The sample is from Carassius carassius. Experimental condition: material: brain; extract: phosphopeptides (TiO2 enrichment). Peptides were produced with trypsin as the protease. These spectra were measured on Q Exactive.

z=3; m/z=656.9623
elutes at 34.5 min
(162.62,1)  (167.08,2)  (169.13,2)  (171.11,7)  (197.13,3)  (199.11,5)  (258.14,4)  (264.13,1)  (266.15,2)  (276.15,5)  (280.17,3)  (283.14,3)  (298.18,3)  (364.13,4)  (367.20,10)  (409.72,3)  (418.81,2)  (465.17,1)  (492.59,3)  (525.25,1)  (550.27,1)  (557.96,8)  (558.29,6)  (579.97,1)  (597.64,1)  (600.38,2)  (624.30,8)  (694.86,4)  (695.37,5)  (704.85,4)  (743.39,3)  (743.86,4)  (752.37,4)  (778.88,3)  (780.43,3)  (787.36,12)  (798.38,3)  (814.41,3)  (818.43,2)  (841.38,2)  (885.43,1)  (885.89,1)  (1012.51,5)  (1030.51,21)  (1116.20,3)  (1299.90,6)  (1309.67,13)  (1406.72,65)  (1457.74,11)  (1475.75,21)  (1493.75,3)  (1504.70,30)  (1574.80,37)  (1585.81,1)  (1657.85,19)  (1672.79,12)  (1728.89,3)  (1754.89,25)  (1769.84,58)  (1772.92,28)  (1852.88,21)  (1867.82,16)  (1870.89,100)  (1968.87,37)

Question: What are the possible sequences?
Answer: {"TPVS[Phospho]PPLS[Phospho]PDRKEEEK": "high, 99%"}

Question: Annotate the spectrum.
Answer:
276.15  y2
409.72  y6++
1030.51  y8
1504.70  y12
885.89  y14++
1867.82  y15
199.11  b2
298.18  b3
465.17  b4
258.14  y2-H2O
1012.51  y8-H2O
550.27  y9-H3PO4++
1309.67  y11-H3PO4
1406.72  y12-H3PO4
787.36  y13-H3PO4++
1672.79  y14-H3PO4
1769.84  y15-H3PO4
885.43  y15-H3PO4++
280.17  b3-H2O
367.20  b4-H3PO4
841.38  b8-H3PO4
798.38  b14-H3PO4++
171.11  a2
624.30  parent-H3PO4+++
1968.87  parent
169.13  internal PV-CO
197.13  internal PV
364.13  internal PVS[Phospho]

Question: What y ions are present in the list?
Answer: y2, y6, y8, y12, y14 and y15.